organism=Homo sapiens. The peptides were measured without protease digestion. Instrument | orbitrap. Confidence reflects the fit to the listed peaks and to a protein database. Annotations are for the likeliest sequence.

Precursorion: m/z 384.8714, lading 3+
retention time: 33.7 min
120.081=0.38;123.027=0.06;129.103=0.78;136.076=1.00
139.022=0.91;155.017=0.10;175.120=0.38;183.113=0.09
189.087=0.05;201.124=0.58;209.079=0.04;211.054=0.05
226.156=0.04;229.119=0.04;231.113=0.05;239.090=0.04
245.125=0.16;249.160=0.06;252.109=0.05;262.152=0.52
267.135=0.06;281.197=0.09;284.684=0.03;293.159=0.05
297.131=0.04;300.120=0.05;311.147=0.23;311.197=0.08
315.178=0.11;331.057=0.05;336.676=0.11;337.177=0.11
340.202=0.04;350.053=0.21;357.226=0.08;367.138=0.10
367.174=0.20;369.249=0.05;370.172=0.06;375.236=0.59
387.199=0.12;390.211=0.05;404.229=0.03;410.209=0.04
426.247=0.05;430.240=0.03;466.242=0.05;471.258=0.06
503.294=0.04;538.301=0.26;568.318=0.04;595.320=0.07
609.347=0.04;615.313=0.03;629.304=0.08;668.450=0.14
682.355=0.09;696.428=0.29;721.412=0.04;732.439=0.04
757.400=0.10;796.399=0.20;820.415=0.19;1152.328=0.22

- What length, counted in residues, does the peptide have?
  The peptide is 10 residues long.

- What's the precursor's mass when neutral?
  1151.592 Da [(m/z − 1.00728) × 3].

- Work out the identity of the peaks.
  imm Y at 136.076; y_3 at 375.236; a_2 at 201.124; y_2 at 262.152; y_1 at 175.120; y_4 at 538.301; y_7 at 796.399; y_2-NH3 at 245.125; internal KNSG at 387.199; y_6 at 682.355; y_3-H2O at 357.226; y_5 at 595.320; b_4 at 471.258; b_2 at 229.119; b_6 at 615.313

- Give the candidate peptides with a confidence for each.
  DIKNSGYISR
Posterior probability: 99%
Alternatives: none

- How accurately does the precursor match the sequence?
  Error in ppm: -1.0 (calculated m/z 384.8718).

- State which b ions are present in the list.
  b2, b4 and b6.